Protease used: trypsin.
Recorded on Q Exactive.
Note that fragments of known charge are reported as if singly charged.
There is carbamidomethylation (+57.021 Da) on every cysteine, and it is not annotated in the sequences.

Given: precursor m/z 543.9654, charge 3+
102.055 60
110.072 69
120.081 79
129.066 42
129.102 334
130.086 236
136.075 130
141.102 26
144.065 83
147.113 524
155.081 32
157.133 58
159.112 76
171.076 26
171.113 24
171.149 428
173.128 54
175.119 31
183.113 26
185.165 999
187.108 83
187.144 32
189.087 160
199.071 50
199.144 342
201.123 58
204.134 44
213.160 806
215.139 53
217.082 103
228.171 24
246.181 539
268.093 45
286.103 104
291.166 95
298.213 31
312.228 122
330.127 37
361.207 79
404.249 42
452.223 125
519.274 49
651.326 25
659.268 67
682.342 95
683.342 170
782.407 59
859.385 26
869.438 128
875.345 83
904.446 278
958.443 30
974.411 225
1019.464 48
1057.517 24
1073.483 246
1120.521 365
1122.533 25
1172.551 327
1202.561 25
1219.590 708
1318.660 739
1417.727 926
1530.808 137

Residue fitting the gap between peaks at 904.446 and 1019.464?
The spacing of 115.018 matches aspartate (D), whose residue mass is 115.027.

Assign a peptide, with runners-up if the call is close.
VLVVVTDGRSQDDVK
Match confidence: 99%

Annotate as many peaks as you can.
185.165: a2
1417.727: y13
213.160: b2
1318.660: y12
1219.590: y11
246.181: y2
147.113: y1
171.149: int VV-CO
1120.521: y10
199.144: int VV
129.102: y1-H2O
904.446: y8
130.086: y1-NH3
189.087: int TD-CO
1530.808: y14
312.228: b3
217.082: int TD
361.207: y3
201.123: int VT
173.128: int VT-CO
199.071: int TD-H2O
1019.464: y9
330.127: int DDV
298.213: int VVV
183.113: int VT-H2O
1202.561: y11-NH3
228.171: y2-H2O

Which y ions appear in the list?
y1, y2, y3, y8, y9, y10, y11, y12, y13 and y14.

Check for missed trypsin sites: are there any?
Missed cleavage count: 1; located after R9.

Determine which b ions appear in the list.
b2 and b3.